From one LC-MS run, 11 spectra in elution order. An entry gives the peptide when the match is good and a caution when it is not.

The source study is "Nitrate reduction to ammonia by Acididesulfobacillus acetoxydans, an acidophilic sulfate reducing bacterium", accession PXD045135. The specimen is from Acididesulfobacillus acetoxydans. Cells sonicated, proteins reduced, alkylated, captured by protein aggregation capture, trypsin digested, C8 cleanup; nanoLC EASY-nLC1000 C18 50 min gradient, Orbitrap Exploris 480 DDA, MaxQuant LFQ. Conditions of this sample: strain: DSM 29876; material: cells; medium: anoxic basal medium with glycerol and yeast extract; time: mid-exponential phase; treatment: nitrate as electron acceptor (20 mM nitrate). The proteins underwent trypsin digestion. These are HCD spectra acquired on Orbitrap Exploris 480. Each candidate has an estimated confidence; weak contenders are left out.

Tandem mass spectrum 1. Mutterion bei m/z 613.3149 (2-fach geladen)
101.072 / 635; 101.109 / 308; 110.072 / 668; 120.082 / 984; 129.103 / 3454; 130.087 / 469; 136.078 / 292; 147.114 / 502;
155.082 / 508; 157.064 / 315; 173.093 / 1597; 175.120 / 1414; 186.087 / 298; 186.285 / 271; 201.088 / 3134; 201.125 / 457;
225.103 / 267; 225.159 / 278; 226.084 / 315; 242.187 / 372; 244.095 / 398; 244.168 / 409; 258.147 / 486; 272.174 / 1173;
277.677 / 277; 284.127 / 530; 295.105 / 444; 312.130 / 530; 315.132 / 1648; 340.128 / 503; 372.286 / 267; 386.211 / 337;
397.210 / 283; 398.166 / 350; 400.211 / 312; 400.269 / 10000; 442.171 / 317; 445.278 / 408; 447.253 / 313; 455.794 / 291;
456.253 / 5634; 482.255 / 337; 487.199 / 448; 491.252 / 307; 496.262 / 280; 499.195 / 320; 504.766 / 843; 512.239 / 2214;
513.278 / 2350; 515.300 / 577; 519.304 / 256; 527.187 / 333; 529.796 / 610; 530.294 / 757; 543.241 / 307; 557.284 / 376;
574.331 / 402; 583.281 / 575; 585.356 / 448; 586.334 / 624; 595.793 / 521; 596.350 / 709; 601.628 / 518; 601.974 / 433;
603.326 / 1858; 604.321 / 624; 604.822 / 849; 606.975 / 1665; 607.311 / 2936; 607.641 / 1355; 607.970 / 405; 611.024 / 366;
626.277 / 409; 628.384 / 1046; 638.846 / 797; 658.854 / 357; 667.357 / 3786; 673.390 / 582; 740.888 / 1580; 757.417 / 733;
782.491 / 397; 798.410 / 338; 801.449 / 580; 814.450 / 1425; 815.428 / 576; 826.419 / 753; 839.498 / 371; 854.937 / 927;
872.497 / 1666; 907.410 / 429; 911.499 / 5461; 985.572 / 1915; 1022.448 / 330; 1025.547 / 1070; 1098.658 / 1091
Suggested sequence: no reliable match
Seems to contain ions of: KLIAQVEGLQK, charge 2, m/z 613.88; its peaks: 147.114 y1; 242.187 b2; 445.278 y4; 673.390 y6; 801.449 y7; 839.498 b8; 985.572 y9; 1098.658 y10

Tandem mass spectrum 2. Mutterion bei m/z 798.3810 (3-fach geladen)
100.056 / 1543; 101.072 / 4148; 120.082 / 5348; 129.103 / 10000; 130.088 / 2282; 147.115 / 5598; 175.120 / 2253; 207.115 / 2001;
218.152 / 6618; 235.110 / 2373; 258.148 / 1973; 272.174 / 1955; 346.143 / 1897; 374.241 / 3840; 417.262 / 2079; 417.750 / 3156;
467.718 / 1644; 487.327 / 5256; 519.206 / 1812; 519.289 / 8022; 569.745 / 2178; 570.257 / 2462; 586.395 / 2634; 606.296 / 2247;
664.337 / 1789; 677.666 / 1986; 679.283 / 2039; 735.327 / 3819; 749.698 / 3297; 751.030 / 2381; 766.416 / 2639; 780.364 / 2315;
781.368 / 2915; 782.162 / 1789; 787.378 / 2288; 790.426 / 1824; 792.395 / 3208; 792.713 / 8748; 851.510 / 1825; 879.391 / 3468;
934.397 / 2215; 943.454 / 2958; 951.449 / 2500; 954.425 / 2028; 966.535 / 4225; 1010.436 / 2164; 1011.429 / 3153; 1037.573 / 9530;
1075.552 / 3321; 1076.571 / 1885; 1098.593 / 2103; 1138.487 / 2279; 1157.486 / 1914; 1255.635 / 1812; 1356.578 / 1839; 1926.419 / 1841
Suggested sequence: unknown

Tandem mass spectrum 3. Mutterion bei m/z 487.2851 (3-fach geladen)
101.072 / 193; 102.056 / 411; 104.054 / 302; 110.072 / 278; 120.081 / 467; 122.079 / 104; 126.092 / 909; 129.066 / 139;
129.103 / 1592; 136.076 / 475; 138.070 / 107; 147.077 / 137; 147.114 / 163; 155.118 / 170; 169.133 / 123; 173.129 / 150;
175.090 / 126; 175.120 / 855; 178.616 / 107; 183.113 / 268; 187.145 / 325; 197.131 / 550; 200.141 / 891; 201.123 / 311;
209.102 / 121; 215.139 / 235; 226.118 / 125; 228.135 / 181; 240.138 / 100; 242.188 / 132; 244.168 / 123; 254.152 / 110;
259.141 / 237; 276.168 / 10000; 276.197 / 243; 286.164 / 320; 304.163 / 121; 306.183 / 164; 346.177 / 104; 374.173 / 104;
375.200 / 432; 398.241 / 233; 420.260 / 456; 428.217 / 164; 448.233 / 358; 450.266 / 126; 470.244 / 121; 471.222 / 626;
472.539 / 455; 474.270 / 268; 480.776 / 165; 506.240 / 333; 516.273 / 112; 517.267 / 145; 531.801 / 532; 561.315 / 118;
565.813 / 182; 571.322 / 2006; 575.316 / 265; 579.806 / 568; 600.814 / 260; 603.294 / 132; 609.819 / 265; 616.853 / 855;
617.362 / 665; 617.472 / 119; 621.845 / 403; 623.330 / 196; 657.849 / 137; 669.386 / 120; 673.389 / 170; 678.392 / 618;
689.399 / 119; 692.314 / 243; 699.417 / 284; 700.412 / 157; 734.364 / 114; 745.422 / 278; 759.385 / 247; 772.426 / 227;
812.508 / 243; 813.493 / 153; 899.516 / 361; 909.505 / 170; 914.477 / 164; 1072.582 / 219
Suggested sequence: NLK(ac)YSLKPVAER
Reliability: 99%
Next best: none found
Monoisotopic mass: 1458.8195 Da
Explained intensity: 26%
Source protein: Phosphoglycerate kinase (pgk, A0A8S0WDY2)
Organism: Acididesulfobacillus acetoxydans
Labelled peaks: 102.056 Imm-E; 126.092 Imm-K(ac)-NH3; 136.076 Imm-Y; 175.120 y1; 200.141 a2; 228.135 b2; 286.164 y5^2+; 304.163 y2; 375.200 y3; 398.241 b3; 450.266 y8^2+; 474.270 y4; 531.801 y9^2+; 571.322 y5; 616.853 y10^2+; 673.389 y11^2+; 699.417 y6; 812.508 y7

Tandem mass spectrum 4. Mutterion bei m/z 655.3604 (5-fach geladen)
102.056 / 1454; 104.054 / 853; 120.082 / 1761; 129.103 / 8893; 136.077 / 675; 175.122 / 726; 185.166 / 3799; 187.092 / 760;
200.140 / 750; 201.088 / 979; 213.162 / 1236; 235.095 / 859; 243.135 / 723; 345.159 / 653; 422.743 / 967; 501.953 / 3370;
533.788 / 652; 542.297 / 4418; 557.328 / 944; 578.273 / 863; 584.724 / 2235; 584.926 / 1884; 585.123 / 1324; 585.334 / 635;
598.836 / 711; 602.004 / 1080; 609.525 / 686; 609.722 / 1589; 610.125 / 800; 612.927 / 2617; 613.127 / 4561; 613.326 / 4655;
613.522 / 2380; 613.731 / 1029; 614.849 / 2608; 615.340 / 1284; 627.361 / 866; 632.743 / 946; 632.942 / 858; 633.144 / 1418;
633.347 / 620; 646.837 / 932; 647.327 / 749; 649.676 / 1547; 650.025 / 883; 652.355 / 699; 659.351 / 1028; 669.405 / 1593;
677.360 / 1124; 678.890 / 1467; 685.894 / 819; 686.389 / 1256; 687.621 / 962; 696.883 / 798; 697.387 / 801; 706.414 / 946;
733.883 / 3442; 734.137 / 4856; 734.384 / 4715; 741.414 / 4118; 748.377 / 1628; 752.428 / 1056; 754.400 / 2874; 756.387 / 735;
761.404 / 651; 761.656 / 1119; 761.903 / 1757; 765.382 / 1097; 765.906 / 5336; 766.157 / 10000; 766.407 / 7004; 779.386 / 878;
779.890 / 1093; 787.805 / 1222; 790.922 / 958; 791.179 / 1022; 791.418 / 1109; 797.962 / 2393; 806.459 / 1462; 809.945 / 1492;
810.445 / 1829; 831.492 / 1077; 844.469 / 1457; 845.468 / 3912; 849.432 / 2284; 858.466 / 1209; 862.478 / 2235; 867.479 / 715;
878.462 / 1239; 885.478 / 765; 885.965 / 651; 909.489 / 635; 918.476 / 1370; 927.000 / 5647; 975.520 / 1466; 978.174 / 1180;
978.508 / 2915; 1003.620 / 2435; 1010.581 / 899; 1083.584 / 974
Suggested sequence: no reliable match

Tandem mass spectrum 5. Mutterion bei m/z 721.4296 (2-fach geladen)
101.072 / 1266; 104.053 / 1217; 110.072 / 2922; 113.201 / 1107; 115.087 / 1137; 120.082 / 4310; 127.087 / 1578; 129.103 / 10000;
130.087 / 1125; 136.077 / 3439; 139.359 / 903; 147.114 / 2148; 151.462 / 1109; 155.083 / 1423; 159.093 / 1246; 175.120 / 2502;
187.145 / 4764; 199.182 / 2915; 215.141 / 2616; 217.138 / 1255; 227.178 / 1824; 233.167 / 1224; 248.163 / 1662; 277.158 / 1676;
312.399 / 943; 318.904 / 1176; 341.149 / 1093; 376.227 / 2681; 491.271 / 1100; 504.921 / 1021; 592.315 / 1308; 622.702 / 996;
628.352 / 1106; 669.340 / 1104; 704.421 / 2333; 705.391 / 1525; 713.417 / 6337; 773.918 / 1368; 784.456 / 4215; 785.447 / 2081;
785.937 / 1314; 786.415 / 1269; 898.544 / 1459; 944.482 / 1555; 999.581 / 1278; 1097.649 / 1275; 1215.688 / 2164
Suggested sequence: ILFGNLAPEGAVIK
Reliability: 85%
Next best: none found
Monoisotopic mass: 1440.8341 Da
Explained intensity: 36%
Labelled peaks: 120.082 Imm-F; 129.103 y1-H2O; 130.087 y1-NH3; 147.114 y1; 199.182 a2; 227.178 b2; 713.417 y7; 784.456 y8; 1215.688 y12

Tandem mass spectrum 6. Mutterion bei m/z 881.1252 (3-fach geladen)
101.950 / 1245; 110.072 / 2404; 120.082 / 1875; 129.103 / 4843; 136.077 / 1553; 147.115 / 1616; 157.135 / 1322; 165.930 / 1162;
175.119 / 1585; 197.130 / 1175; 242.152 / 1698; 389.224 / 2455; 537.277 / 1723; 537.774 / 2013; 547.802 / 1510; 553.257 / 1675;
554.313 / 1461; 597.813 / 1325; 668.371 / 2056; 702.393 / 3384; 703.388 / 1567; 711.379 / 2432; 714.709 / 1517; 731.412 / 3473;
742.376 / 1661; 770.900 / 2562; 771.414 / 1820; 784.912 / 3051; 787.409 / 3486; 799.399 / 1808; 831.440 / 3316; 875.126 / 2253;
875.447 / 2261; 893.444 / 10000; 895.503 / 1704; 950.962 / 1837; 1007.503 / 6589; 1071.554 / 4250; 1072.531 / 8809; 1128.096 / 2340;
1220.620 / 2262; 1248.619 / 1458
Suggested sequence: no confident match

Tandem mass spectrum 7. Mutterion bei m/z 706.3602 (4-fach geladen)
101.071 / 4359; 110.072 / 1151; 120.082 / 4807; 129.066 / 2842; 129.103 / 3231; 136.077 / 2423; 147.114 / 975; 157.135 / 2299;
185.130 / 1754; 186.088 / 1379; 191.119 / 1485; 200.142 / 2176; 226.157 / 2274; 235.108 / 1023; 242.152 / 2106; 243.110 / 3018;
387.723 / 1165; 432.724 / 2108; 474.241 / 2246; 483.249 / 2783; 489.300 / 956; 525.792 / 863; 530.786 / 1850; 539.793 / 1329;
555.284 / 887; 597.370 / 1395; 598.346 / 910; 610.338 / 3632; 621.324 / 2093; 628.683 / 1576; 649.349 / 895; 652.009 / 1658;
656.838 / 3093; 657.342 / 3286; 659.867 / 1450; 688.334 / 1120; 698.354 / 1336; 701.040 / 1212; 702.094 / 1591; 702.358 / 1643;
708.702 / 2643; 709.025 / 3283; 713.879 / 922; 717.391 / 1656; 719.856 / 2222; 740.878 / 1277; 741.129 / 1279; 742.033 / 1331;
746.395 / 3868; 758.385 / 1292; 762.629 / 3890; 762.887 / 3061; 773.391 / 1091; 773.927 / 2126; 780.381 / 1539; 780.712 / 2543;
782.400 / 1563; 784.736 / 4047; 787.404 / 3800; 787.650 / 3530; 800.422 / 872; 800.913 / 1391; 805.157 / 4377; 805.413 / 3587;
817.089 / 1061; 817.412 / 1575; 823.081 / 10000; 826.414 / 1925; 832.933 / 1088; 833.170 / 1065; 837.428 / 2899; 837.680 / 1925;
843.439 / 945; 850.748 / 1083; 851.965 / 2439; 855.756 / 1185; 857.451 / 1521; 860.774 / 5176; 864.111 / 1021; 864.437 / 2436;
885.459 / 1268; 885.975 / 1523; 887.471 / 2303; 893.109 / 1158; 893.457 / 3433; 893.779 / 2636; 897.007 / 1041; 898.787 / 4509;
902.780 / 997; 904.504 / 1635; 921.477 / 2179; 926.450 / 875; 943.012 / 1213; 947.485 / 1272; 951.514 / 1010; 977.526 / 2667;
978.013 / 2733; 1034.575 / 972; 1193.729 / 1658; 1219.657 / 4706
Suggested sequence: GANLDDLGLRFPDLSEGYDREWRK
Reliability: 85%
Next best: none found
Monoisotopic mass: 2821.3784 Da
Explained intensity: 28%
Source protein: Purine nucleoside phosphorylase (DEACI_2543, A0A8S0W8U4)
Organism: Acididesulfobacillus acetoxydans
Labelled peaks: 101.071 a2; 120.082 Imm-F; 129.066 b2; 129.103 y1-H2O; 136.077 Imm-Y; 147.114 y1; 243.110 b3; 387.723 y5^2+; 489.300 y3; 555.284 y8^2+; 702.094 prec-NH3^4+; 708.702 y17^3+; 719.856 y11^2+; 740.878 b14-NH3^2+; 746.395 y18^3+; 784.736 y19^3+; 823.081 y20^3+; 860.774 y21^3+; 898.787 y22^3+

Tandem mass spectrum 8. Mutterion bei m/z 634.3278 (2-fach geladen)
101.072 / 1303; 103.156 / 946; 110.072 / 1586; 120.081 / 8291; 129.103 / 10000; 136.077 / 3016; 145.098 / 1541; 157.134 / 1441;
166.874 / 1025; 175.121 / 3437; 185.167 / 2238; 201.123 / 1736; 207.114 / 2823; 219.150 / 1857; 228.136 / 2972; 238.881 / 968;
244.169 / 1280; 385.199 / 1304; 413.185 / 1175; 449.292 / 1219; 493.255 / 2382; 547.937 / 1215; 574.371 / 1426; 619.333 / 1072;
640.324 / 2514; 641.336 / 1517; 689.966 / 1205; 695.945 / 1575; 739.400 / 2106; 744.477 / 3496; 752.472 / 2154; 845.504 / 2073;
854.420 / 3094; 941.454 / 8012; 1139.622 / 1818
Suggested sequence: no confident match

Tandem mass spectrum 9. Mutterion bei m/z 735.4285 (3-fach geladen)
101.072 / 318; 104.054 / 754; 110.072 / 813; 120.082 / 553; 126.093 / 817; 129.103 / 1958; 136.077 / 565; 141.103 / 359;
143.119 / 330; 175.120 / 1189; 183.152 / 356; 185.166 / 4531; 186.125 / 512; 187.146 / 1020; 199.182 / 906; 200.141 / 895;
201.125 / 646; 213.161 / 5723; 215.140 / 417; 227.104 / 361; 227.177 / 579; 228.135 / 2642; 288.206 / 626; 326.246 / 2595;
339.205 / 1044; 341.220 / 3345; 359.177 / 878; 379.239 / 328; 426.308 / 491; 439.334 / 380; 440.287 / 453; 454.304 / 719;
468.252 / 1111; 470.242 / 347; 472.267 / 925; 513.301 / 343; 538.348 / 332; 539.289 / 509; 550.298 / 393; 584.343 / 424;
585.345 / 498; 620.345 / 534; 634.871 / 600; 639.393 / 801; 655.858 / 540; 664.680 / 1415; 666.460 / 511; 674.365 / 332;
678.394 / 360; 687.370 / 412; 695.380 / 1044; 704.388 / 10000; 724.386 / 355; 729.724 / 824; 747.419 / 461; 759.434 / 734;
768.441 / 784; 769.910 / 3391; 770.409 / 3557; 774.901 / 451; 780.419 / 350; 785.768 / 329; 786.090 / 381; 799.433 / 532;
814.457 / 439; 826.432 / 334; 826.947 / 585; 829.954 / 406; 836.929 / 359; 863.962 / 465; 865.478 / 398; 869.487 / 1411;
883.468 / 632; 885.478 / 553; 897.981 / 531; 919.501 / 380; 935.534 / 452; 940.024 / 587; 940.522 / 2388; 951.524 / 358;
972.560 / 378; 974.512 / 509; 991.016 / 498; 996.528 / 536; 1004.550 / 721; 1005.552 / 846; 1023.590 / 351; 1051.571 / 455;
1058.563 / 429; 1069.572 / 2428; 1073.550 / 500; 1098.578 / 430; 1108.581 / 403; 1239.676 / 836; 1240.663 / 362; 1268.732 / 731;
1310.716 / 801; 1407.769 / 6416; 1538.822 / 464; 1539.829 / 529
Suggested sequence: LVILNLMPAK(ac)EATETHLLR
Reliability: 99%
Next best: none found
Monoisotopic mass: 2203.2399 Da
Explained intensity: 68%
Source protein: Homoserine O-acetyltransferase (metAA, A0A8S0VXQ6)
Organism: Acididesulfobacillus acetoxydans
Labelled peaks: 104.054 Imm-M; 110.072 Imm-H; 126.093 Imm-K(ac)-NH3; 143.119 Imm-K(ac); 175.120 y1; 185.166 a2; 199.182 internal IL-CO; 200.141 internal LN-CO; 213.161 b2; 227.177 internal IL; 228.135 internal LN; 288.206 y2; 326.246 b3; 339.205 internal PAK(ac); 341.220 internal ILN; 359.177 internal NLM; 439.334 b4; 440.287 internal VILN; 454.304 internal ILNL; 538.348 y4; 539.289 internal PAK(ac)EA; 620.345 y10^2+; 639.393 y5; 655.858 y11^2+; 666.460 b6; 695.380 y12-H2O^2+; 704.388 y12^2+; 768.441 y6; 769.910 y13^2+; 770.409 y13^2+ M+1; 869.487 y7; 883.468 y15^2+; 940.024 y16^2+; 940.522 y8; 1051.571 y9-H2O; 1069.572 y9; 1239.676 y10; 1310.716 y11; 1407.769 y12; 1538.822 y13; 1539.829 y13 M+1

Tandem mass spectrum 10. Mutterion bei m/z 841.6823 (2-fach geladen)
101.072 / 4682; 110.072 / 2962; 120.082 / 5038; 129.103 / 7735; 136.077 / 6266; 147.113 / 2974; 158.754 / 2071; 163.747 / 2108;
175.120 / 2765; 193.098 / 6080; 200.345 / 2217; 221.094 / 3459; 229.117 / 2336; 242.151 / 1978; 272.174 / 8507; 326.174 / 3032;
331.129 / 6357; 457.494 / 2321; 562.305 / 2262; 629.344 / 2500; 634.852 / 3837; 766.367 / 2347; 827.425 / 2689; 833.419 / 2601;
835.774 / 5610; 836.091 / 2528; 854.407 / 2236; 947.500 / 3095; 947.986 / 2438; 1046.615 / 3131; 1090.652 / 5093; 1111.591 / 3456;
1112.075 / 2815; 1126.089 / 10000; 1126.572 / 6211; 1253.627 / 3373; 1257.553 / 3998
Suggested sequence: unassigned

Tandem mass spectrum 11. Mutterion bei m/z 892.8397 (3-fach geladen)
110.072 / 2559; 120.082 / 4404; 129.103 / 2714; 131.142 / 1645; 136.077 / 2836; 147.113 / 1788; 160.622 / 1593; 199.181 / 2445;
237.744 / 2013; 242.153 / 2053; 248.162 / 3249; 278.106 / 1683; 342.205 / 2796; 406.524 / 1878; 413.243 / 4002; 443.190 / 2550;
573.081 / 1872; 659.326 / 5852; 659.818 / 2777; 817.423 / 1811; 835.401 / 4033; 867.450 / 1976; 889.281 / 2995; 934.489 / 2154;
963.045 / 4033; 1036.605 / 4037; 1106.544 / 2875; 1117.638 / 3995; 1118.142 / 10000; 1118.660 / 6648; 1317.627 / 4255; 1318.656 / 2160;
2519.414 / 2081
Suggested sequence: no reliable match